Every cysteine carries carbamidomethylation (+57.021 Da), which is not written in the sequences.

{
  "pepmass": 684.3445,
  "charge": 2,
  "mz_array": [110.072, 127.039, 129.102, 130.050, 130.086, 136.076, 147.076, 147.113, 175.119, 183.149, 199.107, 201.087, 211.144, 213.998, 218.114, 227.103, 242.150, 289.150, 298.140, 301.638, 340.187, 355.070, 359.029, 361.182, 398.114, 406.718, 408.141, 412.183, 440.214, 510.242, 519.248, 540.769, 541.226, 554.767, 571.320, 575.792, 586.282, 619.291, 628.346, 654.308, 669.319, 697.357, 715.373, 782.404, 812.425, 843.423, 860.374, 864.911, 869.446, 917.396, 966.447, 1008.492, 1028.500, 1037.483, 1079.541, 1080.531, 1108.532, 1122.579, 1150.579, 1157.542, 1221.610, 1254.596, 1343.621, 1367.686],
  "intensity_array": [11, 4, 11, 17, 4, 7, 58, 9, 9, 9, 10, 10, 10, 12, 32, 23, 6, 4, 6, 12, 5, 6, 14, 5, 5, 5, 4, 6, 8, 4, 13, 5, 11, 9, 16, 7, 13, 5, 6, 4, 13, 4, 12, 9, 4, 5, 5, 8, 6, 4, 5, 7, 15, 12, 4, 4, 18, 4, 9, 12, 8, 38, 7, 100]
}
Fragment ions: 147.076 -> y1, 218.114 -> y2, 289.150 -> y3, 586.282 -> y6, 843.423 -> y8, 1028.500 -> y10, 1157.542 -> y11, 1254.596 -> y12, 211.144 -> b2, 340.187 -> b3, 654.308 -> b6, 782.404 -> b7, 1008.492 -> b9, 1079.541 -> b10, 1150.579 -> b11, 575.792 -> b11++, 1221.610 -> b12, 130.050 -> y1-NH3, 201.087 -> y2-NH3, 697.357 -> y7-NH3, 619.291 -> y12-NH3++, 183.149 -> a2, 1122.579 -> a11, 1367.686 -> prec, 298.140 -> internal PEA, 412.183 -> internal PEGQ, 440.214 -> internal PEAAA, 541.226 -> internal PEGQE, 669.319 -> internal PEGQEK
Peptide: IPEGQEKPEAAAQ 0.99
Modifications: none | Monoisotopic mass: 1366.6729 Da | Bonds covered: 10 of 12 | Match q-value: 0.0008 | Observed mass: 1366.674 Da | Peptide ends: one end was not made by the enzyme | Order taken from the database: G4-Q5, P8-E9

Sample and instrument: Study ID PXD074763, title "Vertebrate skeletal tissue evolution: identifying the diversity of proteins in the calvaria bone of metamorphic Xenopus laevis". The sample was sourced from Xenopus laevis. Sample conditions: material: calvaria bone (frontoparietal); time: stage NF60 (metamorphic tadpole). Digested with trypsin. Measured on Q Exactive HF-X. Where isotope peaks gave a fragment's charge, it was converted to its singly charged m/z.